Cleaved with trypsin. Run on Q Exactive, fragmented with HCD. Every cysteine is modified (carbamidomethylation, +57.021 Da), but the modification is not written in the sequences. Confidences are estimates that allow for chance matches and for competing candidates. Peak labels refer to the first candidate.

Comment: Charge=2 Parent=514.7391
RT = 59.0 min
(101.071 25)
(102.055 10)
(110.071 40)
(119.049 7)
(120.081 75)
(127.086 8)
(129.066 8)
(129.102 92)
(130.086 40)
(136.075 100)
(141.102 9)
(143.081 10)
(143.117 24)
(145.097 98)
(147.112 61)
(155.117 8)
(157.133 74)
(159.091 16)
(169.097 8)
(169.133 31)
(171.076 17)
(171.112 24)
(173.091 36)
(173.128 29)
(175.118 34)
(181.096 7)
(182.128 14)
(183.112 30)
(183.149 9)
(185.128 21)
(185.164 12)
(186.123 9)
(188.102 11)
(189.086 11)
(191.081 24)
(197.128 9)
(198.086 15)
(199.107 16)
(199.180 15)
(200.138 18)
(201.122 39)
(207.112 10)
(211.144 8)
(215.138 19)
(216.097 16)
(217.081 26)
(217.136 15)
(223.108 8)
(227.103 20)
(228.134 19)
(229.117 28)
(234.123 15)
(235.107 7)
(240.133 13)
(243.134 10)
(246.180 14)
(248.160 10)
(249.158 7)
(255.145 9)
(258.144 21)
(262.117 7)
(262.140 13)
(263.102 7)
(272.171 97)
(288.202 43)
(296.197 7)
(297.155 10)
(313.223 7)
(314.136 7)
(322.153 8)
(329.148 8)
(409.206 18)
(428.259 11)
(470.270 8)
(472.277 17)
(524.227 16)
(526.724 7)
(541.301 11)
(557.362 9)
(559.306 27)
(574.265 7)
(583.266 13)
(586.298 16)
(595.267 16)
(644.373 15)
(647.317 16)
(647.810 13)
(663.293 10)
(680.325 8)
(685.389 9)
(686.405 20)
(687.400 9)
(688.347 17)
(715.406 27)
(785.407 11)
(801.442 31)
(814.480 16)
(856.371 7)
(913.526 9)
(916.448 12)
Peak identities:
* 120.081 = imm F
* 129.102 = y1-H2O
* 130.086 = y1-NH3
* 145.097 = a2
* 147.112 = y1
* 173.091 = b2
* 262.140 = y2
* 409.206 = y3
* 524.227 = y4
* 595.267 = y5
* 856.371 = y7
Candidate sequences:
1. TANFADFDK, 99%
Molecular formula: C46H65N11O16
Error: +2.5 ppm
Backbone bonds with an ion: 6 of 8
Observed mass: 1027.464 Da